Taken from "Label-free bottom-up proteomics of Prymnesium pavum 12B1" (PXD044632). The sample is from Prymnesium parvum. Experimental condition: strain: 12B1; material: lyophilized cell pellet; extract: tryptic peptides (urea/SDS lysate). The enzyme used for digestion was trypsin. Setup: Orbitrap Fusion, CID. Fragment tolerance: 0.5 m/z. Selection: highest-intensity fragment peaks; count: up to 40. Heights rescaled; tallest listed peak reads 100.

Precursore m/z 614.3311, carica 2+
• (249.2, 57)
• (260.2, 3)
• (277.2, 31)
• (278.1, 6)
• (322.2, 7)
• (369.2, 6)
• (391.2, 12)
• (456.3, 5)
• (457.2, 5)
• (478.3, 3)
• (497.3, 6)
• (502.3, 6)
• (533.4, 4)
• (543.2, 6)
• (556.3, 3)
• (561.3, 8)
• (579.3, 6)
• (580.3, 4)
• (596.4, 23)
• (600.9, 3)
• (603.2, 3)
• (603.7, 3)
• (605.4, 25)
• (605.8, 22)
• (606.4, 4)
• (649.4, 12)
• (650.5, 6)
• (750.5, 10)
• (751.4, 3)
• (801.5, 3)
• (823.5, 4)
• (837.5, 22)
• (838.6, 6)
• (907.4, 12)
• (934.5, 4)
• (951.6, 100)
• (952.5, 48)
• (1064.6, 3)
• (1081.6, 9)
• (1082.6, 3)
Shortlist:
#1 YINSTFELLK	firm
PTMs: none | Monoisotopic mass: 1226.6547 Da | Precursor mass error: -5.7 ppm | Source protein: Inositol 1,4,5-trisphosphate receptor (AB1Y20_010572, A0AB34IS99) | Position in protein: 1056-1065 | Organism: Prymnesium parvum | Order not shown by the fragments: Y1-I2, E7-L8
Peak labels:
• (249.2, 57) (a2)
• (260.2, 3) (y2)
• (277.2, 31) (b2)
• (278.1, 6) (unknown)
• (322.2, 7) (unknown)
• (369.2, 6) (unknown)
• (391.2, 12) (b3)
• (456.3, 5) (unknown)
• (457.2, 5) (unknown)
• (478.3, 3) (b4)
• (497.3, 6) (unknown)
• (502.3, 6) (y4)
• (533.4, 4) (unknown)
• (543.2, 6) (unknown)
• (556.3, 3) (unknown)
• (561.3, 8) (b5-H2O)
• (579.3, 6) (b5)
• (580.3, 4) (unknown)
• (596.4, 23) (unknown)
• (600.9, 3) (unknown)
• (603.2, 3) (unknown)
• (603.7, 3) (unknown)
• (605.4, 25) (precursor-H2O++)
• (605.8, 22) (unknown)
• (606.4, 4) (unknown)
• (649.4, 12) (y5)
• (650.5, 6) (y5 iso1)
• (750.5, 10) (y6)
• (751.4, 3) (y6 iso1)
• (801.5, 3) (unknown)
• (823.5, 4) (unknown)
• (837.5, 22) (y7)
• (838.6, 6) (y7 iso1)
• (907.4, 12) (unknown)
• (934.5, 4) (y8-NH3)
• (951.6, 100) (y8)
• (952.5, 48) (y8 iso1)
• (1064.6, 3) (unknown)
• (1081.6, 9) (b9)
• (1082.6, 3) (b9 iso1)